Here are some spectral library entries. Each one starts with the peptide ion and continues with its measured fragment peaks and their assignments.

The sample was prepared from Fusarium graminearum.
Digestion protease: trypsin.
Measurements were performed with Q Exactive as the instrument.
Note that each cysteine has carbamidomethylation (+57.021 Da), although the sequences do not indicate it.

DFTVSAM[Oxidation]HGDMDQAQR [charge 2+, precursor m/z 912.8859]
173.129 82 TV-CO internal
175.119 201 y(1)
201.124 46 TV internal
235.108 446 a(2)
249.124 52 FT internal
263.103 442 b(2)
286.152 41 y(2)-NH3
288.156 45 TVS internal
303.179 72 y(2)
318.146 60
320.124 39
336.155 39 a(3)
346.141 607 b(3)-H2O
357.182 36
364.151 486 b(3)
374.215 99 y(3)
417.215 62
445.210 237 b(4)-H2O
463.219 51 b(4)
472.278 178
484.266 50 y(4)-H2O
485.250 61 y(4)-NH3
486.200 78
502.274 669 y(4)
504.209 47
514.235 65
529.227 272 y(9)++
532.242 92 b(5)-H2O
550.251 76 b(5)
553.299 51
553.734 48
556.183 41
562.236 55
570.747 87 y(10)-CH4SO++
573.324 42
585.268 130
600.275 40 y(5)-NH3
602.748 75 y(10)++
603.270 89 b(6)-H2O
606.263 117 y(11)-CH4SO++
617.300 113 y(5)
638.262 64 y(11)++
638.392 40
649.782 231 y(12)-CH4SO++
666.386 79
681.783 214 y(12)++
687.368 40
699.317 97 y(13)-CH4SO++
731.317 83 y(13)++
740.825 47
748.345 409 y(6)
749.337 122
749.838 137 y(14)-CH4SO++
750.336 205 y(14)-CH4SO++ iso1
767.432 90
781.844 82 y(14)++
814.367 43
823.374 70 y(15)-CH4SO++
823.863 53
838.333 38
841.382 37 b(8)-CH4SO
855.366 40 y(15)++
855.876 57
862.883 51
863.371 187 y(7)
871.883 93
877.391 50 a(8)
880.889 605 precursor-CH4SO++
881.389 724 precursor-CH4SO++ iso1
883.337 47
894.504 65
895.530 95
903.878 49 precursor-H2O++
904.378 97 precursor-NH3++
905.381 122 b(8)
920.390 999 y(8)
932.472 54
997.408 38
1013.439 43 b(10)-CH4SO
1040.436 44 y(9)-NH3
1057.451 744 y(9)
1060.415 35
1077.424 59 b(10)
1114.464 40
1123.477 55
1140.491 417 y(10)-CH4SO
1188.460 49
1204.490 156 y(10)
1211.527 268 y(11)-CH4SO
1259.507 65 b(12)-CH4SO
1262.589 66
1275.516 146 y(11)
1280.569 49
1281.526 41
1298.556 570 y(12)-CH4SO
1323.499 60 b(12)
1362.568 252 y(12)
1397.626 80 y(13)-CH4SO
1398.618 86 y(13)-CH4SO iso1
1461.651 44
Confidence: secure

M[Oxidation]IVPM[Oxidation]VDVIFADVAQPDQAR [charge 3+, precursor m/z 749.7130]
169.134 38
171.113 26 VA internal
175.120 101 y(1)
187.108 55 VD-CO internal
191.118 41 FA-CO internal
197.129 47 b(2)-CH4SO
199.145 128
200.103 37 AQ internal
210.026 26
213.087 27 PD internal
215.104 77 VD internal
219.113 88 FA internal
227.140 26
233.132 106 a(2)
233.165 31 IF-CO internal
245.096 86 PM[Oxidation] internal
246.157 39 y(2)
261.127 154 b(2)
261.160 48 IF internal
262.126 30
268.166 27
272.173 39
286.140 39 ADV internal
293.652 34 y(5)++
296.199 38 b(3)-CH4SO
332.200 40 a(3)
334.140 283 FAD internal
340.161 28
341.146 47 QPD internal
344.165 149 VPM[Oxidation] internal
348.674 50 y(6)-H2O++
357.182 25
360.195 237 b(3)
362.138 24 M[Oxidation]VD internal
371.243 30
374.216 225 y(3)
409.183 34
409.694 114
433.210 29 FADV internal
445.232 52
447.225 54 IFAD internal
448.255 29
459.181 174
459.730 61
460.195 51
489.242 59 y(4)
515.770 118
527.248 40 y(10)-NH3++
530.264 71
549.306 48
558.260 181 PM[Oxidation]VDV internal
569.269 74 y(5)-NH3
570.290 32
571.359 42
572.268 26
586.296 999 y(5)
589.802 46
590.322 26
604.287 53 b(5)
607.345 28
643.355 29
648.375 26
671.345 118 PM[Oxidation]VDVI internal
676.309 90
687.379 28
696.346 67 y(6)-H2O
697.331 123 y(6)-NH3
703.355 40 b(6)
705.315 29
714.355 358 y(6)
728.384 111 precursor-CH4SO+++
754.406 36
756.366 32
760.413 25
761.457 61
768.367 68 y(7)-NH3
785.392 765 y(7)
815.433 38
818.385 256 b(7)
819.378 89
853.453 52 b(8)-CH4SO
874.546 82
884.464 174 y(8)
889.452 74 a(8)
917.449 374 b(8)
931.468 37
966.532 68 b(9)-CH4SO
999.487 292 y(9)
1004.477 120
1030.522 313 b(9)
1070.529 170 y(10)
1162.568 41
1177.596 26 b(10)
1217.596 217 y(11)
1273.718 73
1330.682 35 y(12)
1363.675 51 b(12)
1488.888 24
1583.557 25
1946.930 32
Confidence: secure

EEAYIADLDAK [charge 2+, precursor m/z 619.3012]
86.097 570 immonium L/I
89.072 63
91.055 38
101.072 76
102.056 129 a(1)
104.054 30
105.066 85
110.072 113
115.087 31
116.071 30
120.081 213
129.066 50
129.103 236 y(1)-H2O
130.065 35
130.087 99 y(1)-NH3
136.076 999 immonium Y
141.066 29
143.119 31
147.113 208 y(1)
155.082 32
157.134 46
159.092 89
167.082 43
170.060 30
171.113 27
175.119 132
178.054 47
181.062 32
183.150 75
187.072 37 AD internal
187.109 47
187.145 32
195.077 53
200.140 55 y(2)-H2O
201.087 27 EA internal
201.124 60 y(2)-NH3
204.081 31
207.113 97 AY-CO internal
210.026 67
211.108 27
211.144 51
213.088 90
215.050 43
215.139 28
216.099 63
218.150 257 y(2)
219.150 34
227.175 29
228.134 39
229.118 78 DL internal
231.098 238 a(2)
232.076 46
233.165 87
235.107 86 AY internal
241.082 184 b(2)-H2O
247.144 122
249.160 85 YI-CO internal
256.093 43
258.144 32
259.093 213 b(2)
260.198 80
261.124 26
261.160 47
277.157 34 YI internal
284.125 71
300.156 94 IAD internal
312.119 160 b(3)-H2O
330.132 132 b(3)
333.177 147 y(3)
344.145 52 DLD internal
347.104 94
348.194 32 AYI internal
360.230 98
373.282 26
415.182 118 ADLD internal
438.235 26
446.261 150 y(4)
447.189 99
475.188 69 b(4)-H2O
486.225 46
552.279 30
561.290 119 y(5)
595.310 45
632.326 454 y(6)
665.367 40
745.286 28
745.411 337 y(7)
778.443 49
810.407 47
862.405 43
880.476 28
891.532 29
908.475 114 y(8)
923.459 52
979.514 148 y(9)
990.516 40
1006.545 41
1007.533 34
1008.538 46
1020.538 38
Confidence: secure

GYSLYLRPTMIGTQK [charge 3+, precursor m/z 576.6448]
119.050 36
126.092 21
129.103 146 y(1)-H2O
130.087 90 y(1)-NH3
136.076 899 immonium Y
147.113 101 y(1)
155.118 32
173.129 205 SL-CO internal
193.098 999 a(2)
201.124 57 SL internal
221.093 219 b(2)
230.114 26 TQ internal
239.151 27
240.134 77
249.161 70 LY-CO internal
253.166 25
257.161 82 y(2)-H2O
258.145 151 y(2)-NH3
269.125 23
272.172 38
275.172 64 y(2)
277.155 37 LY internal
290.114 150 b(3)-H2O
308.125 122 b(3)
346.175 21 YSL-H2O internal
364.187 42 YSL internal
375.204 56
376.220 49 y(3)
403.200 32 b(4)-H2O
415.230 51 y(4)-H2O
433.244 147 y(4)
516.288 59 y(9)++
546.329 66 y(5)
564.324 28
572.830 152 y(10)++
633.373 75
636.840 21
645.356 35 y(11)-H2O++
645.855 64 y(11)-NH3++
654.362 333 y(11)++
654.864 362 y(11)++ iso1
677.362 23 y(6)
678.370 26
701.893 21 y(12)-H2O++
702.400 31 y(12)-H2O++ iso1
710.905 98 y(12)++
711.407 150 y(12)++ iso1
734.398 17
736.899 24
737.404 27
745.413 57 y(13)-H2O++
745.915 91 y(13)-H2O++ iso1
746.906 23
754.421 311 y(13)++
754.921 406 y(13)++ iso1
759.919 26
762.397 51
769.437 18
831.475 27
840.397 18
841.397 20
847.486 27
853.454 21 b(7)
858.445 19 y(8)-NH3
875.473 162 y(8)
878.446 40
932.502 42 b(8)-H2O
934.515 45
962.515 78
988.561 25
989.547 23
998.539 22
1005.559 27
1014.541 29 y(9)-NH3
1015.544 40
1016.544 40
1031.560 18 y(9)
1033.554 53 b(9)-H2O
1047.603 72
1075.601 71
1077.582 18
1132.621 46
1133.621 77
1144.625 24
1146.622 22
1161.616 49
1189.658 27
1205.672 55
1207.660 20
1215.652 26
1216.650 27
1233.668 42
1234.677 56
1274.672 21
1333.715 27
1334.749 33
1335.707 22
1361.737 30
1362.726 41
1363.709 25
Confidence: secure

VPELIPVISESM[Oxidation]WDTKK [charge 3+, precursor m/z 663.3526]
147.113 99 y(1)
157.134 84
159.092 90 immonium W
169.134 483 a(2)
175.119 112
183.113 72
185.166 44
189.087 53
197.129 491 b(2)
199.108 219
199.181 132
201.123 80
207.112 51
211.146 58
215.140 85
227.103 580
230.151 90
243.112 49
243.134 262
244.166 100
245.130 53
254.151 51
275.210 58 y(2)
275.665 48
276.169 56
310.212 145 IPV internal
326.173 125 b(3)
340.187 999 PEL internal
356.223 45
358.212 64
376.257 180 y(3)
379.237 45
395.202 59
411.260 50 a(4)
425.276 225
439.254 221 b(4)
453.272 459 PELI internal
456.220 85 y(7)++
475.458 46
487.299 51
491.284 115 y(4)
507.316 73
508.288 117
524.347 182 a(5)
526.292 46 PVISE internal
536.310 79
550.328 118 PELIP internal
552.342 348 b(5)
564.254 72 y(9)++
596.350 91
600.386 107
609.326 68
620.797 95 y(10)++
621.394 78
630.332 237 y(16)+++
649.393 439 b(6)
677.358 206 y(5)
686.863 237 y(12)-CH4SO++
687.858 48
708.404 142
709.851 86 y(12)-H2O++
718.861 679 y(12)++
719.364 712 y(12)++ iso1
729.377 53
737.294 74
748.464 218 b(7)
773.408 64
775.405 120 y(13)++
779.444 82
824.402 104 y(6)
831.947 52 y(14)++
844.429 59
847.433 143 y(7)-CH4SO
882.450 50
896.970 52
911.426 302 y(7)
912.440 109
942.491 59
958.475 55
977.488 55
1012.522 94
1040.480 174 y(8)
1044.488 86
1045.505 96
1055.568 122
1057.591 52
1061.461 77
1063.508 382 y(9)-CH4SO
1109.485 70 y(9)-H2O
1127.504 478 y(9)
1141.558 61
1176.585 199
1177.605 61
1240.587 209 y(10)
1241.585 213 y(10) iso1
1339.676 74 y(11)
1372.705 190
1418.703 63 y(12)-H2O
1419.702 68 y(12)-NH3
1436.718 383 y(12)
Confidence: secure